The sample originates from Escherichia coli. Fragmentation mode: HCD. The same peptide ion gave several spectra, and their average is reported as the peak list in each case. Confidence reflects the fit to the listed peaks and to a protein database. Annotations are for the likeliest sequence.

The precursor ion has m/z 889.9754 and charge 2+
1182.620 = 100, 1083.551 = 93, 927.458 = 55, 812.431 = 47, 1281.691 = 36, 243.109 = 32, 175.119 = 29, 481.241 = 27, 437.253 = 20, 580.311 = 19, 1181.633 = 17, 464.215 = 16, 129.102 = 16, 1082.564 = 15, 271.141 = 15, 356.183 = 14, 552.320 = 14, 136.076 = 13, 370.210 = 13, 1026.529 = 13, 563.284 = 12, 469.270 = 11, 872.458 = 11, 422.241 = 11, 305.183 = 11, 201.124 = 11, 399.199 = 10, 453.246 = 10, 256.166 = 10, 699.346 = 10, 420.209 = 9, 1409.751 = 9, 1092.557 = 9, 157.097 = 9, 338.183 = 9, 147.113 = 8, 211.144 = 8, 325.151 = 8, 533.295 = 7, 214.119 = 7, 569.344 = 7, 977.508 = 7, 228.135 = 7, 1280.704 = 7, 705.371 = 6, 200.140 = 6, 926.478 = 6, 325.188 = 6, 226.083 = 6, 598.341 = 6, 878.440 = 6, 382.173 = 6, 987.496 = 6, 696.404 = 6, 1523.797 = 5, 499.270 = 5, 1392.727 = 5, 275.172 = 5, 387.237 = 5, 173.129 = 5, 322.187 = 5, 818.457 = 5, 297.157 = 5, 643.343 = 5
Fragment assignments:
| m/z | ion |
|---|---|
| 175.12 | y1 |
| 338.18 | y2 |
| 437.25 | y3 |
| 699.35 | y5 |
| 812.43 | y6 |
| 927.46 | y7 |
| 1026.53 | y8 |
| 1083.55 | y9 |
| 1182.62 | y10 |
| 1281.69 | y11 |
| 1409.75 | y12 |
| 705.37 | y12(2+) |
| 1523.80 | y13 |
| 157.10 | b2 |
| 256.17 | b3 |
| 370.21 | b4 |
| 696.40 | b7 |
| 1392.73 | y12-17 |
| 481.24 | b5-17 |
| 580.31 | b6-17 |
| 129.10 | a2 |
| 200.14 | internal QV-28 |
| 214.12 | internal VN |
| 228.14 | internal QV |
| 243.11 | internal NQ |
| 271.14 | internal GVN |
| 399.20 | internal GVNQ |
| 136.08 | imm Y |
Top hit: VGVNQVVGVN[Deamidated]LFDVYR
Chance of being right: 99%
Modifications: deamidation on N10
Elemental formula: C81H127N21O24
Protein's organism: Escherichia coli